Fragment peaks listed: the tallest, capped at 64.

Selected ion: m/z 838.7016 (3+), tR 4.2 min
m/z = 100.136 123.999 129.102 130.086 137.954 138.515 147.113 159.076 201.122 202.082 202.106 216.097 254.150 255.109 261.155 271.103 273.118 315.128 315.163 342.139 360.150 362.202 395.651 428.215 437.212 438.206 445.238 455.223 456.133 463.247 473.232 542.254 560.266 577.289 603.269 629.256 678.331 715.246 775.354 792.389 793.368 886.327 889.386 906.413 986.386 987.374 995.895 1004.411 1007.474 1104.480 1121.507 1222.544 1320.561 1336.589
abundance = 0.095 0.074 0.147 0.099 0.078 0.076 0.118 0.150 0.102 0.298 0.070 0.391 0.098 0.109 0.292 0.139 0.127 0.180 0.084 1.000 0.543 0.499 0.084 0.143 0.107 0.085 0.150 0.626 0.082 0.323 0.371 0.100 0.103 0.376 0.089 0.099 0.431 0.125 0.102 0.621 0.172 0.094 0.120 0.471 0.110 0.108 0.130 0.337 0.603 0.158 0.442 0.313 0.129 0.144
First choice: ASNSISNSDSNTNTNTNNTNTTNK, 99%
Elemental formula: C94H156N34O47
Monoisotopic mass: 2513.0862 Da
Backbone bonds with an ion: 17 of 23
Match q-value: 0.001
From protein: hydroxymethylglutaryl-CoA lyase (hmgL, Q54QI7)
Taxon: Dictyostelium discoideum
Neutral mass: 2513.083 Da
Matched peaks: 147.113 y1 +K; 261.155 y2 +N; 362.202 y3 +T; 463.247 y4 +T; 577.289 y5 +N; 678.331 y6 +T; 792.389 y7 +N; 906.413 y8 +N; 1007.474 y9 +T; 1121.507 y10 +N; 1222.544 y11 +T; 1336.589 y12 +N; 159.076 b2 +AS; 273.118 b3 +N; 360.150 b4 +S; 473.232 b5 +I; 560.266 b6 +S; 129.102 y1-H2O; 130.086 y1-NH3; 445.238 y4-H2O; 775.354 y7-NH3; 889.386 y8-NH3; 1104.480 y10-NH3; 603.269 y11-NH3++; 255.109 b3-H2O; 342.139 b4-H2O; 455.223 b5-H2O; 542.254 b6-H2O; 201.122 int(SI); 202.082 int(SN); 216.097 int(NT); 315.163 int(NSI)

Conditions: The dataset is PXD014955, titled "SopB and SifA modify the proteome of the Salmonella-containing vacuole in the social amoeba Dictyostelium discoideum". Species listed for the study: Dictyostelium discoideum and Salmonella enterica subsp. enterica serovar Typhimurium str. 14028S. Vacuole-enriched fractions run on NuPAGE 4-12% gel, each lane cut into 10 slices, reduced, alkylated, in-gel trypsin digestion, C18 desalting; nano-LC (EASY-nLC 1000, 15 cm C18, 30 min gradient) on Q Exactive Plus, DDA top-10 HCD. Conditions of this sample: fraction: gel slice 6. Proteolysis was carried out with trypsin. Fragmentation technique: HCD.